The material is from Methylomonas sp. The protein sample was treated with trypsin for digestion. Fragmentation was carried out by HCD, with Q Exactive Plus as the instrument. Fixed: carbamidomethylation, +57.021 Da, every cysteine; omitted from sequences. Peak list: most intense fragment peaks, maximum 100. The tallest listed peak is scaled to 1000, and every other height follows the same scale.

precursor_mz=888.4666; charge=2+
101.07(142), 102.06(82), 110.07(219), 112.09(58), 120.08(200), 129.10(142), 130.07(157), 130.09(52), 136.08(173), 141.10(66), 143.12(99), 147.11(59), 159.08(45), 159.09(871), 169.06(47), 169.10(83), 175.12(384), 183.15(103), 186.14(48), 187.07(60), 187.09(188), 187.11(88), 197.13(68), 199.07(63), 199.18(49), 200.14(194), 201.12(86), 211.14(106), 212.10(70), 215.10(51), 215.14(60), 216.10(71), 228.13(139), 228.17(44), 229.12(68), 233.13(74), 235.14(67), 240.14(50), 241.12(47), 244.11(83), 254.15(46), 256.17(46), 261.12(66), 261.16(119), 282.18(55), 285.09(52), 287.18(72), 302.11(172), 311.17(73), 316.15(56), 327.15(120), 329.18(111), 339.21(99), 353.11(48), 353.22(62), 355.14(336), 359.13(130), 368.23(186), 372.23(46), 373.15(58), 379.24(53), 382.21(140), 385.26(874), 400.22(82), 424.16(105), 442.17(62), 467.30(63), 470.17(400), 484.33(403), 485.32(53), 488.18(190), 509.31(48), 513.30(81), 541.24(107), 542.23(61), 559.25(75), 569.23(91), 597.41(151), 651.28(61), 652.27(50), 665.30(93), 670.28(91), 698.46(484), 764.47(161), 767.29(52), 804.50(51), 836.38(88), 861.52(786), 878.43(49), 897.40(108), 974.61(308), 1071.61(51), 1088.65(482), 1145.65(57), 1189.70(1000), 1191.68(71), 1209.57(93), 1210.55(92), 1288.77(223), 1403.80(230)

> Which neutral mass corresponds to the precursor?
1774.919 Da, the result of (m/z minus 1.00728) times 2.

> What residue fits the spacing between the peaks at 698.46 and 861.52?
Spacing 163.06 -> tyrosine (Y), residue mass 163.06.

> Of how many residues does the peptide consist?
15 residues in total.

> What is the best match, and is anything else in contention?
{"EGWDVTNLYTIVPLR": 0.99}

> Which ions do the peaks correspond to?
175.12	y1
385.26	y3
484.33	y4
597.41	y5
698.46	y6
861.52	y7
974.61	y8
1088.65	y9
1189.70	y10
1288.77	y11
1403.80	y12
187.07	b2
373.15	b3
488.18	b4
368.23	y3-NH3
467.30	y4-NH3
1071.61	y9-NH3
169.06	b2-H2O
355.14	b3-H2O
470.17	b4-H2O
569.23	b5-H2O
670.28	b6-H2O
897.40	b8-H2O
102.06	a1
159.08	a2
183.15	int(PL-CO)
187.11	int(DV-CO)
197.13	int(VP)
200.14	int(NL-CO)
201.12	int(VT)
211.14	int(PL)
215.10	int(DV)
215.14	int(TI)
216.10	int(TN)
228.13	int(NL)
244.11	int(GW)
302.11	int(WD)
311.17	int(TNL-H2O)
316.15	int(DVT)
329.18	int(TNL)
359.13	int(GWD)
112.09	imm. R-NH3
136.08	imm. Y
159.09	imm. W

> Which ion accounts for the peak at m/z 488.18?
You are looking at b4 at m/z 488.18, which corresponds to the first 4 residues (EGWD), charge 1+.

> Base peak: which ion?
Peak m/z 1189.70 -> y10: the last 10 residues (TNLYTIVPLR), charge 1+.